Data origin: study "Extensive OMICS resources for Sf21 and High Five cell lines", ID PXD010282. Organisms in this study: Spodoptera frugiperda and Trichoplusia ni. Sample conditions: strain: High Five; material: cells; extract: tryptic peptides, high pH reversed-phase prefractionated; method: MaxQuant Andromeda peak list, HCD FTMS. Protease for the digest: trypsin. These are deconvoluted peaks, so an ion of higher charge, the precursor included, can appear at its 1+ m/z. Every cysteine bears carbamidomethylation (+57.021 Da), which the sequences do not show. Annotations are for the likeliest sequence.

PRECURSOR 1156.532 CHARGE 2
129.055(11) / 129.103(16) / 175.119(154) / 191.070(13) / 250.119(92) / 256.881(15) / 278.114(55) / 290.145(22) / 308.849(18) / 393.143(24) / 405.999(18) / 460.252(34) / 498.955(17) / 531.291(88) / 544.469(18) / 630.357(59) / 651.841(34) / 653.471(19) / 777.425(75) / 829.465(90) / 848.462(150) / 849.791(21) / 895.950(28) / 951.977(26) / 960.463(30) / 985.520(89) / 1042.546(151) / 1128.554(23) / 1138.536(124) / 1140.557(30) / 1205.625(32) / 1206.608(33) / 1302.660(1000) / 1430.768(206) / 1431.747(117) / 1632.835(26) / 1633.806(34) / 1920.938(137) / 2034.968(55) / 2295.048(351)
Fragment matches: 175.119 is y1; 290.145 is y2; 460.252 is y4; 531.291 is y5; 630.357 is y6; 777.425 is y7; 848.462 is y8; 985.520 is y9; 1042.546 is y10; 1205.625 is y11; 1302.660 is y12; 651.841 is y12(2+); 1430.768 is y13; 1632.835 is y15; 895.950 is y17(2+); 960.463 is y18(2+); 2034.968 is y19; 278.114 is b2; 393.143 is b3; 250.119 is a2
Candidate sequences: {"NYDEGTSDKPYGHAFVAGIDR": "99%"}
Monoisotopic mass: 2311.0505 Da; Explained intensity: 68%; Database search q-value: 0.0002; Neutral mass: 2311.049 Da